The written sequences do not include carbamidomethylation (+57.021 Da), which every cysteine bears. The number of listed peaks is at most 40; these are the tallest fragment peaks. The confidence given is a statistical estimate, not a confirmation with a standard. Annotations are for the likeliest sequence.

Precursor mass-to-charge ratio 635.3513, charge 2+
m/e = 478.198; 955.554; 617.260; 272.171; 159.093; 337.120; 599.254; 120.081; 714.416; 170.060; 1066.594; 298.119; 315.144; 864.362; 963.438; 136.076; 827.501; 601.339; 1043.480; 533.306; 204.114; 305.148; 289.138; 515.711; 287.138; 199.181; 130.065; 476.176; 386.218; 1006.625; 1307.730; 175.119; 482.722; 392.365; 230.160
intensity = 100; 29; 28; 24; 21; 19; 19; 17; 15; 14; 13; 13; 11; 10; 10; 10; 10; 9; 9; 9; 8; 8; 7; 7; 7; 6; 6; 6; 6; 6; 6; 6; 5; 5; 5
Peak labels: 175.119 -> y1+ +R | 272.171 -> y2+ +P | 601.339 -> y5+ +SLE | 714.416 -> y6+ +L | 827.501 -> y7+ +I | 955.554 -> y8+ +Q | 315.144 -> b2+ +WQ | 1066.594 -> y9-NH3+ | 533.306 -> y9-H2O++ | 298.119 -> b2-NH3+ | 159.093 -> immonium W
Plausible peptides: {"WQQILSLEPR": "secure, 99%"}
PTMs: none; Theoretical neutral mass: 1268.6877 Da; From protein: DNA, SC005 (AO090005001526, Q2UPS7); Protein positions: 260-269; Observed mass: 1268.688 Da; Order not fixed by the main ion series: W1-Q2, S6-E8

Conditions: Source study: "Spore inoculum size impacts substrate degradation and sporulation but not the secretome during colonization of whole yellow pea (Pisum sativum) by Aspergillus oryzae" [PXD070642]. The study's record names Lathyrus oleraceus and Aspergillus oryzae RIB40. Experimental condition: material: aqueous extract of colonized pea; time: 7 days; medium: whole yellow pea (solid-state fermentation). Enzyme used for proteolysis: trypsin. The instrument was Orbitrap Exploris 480.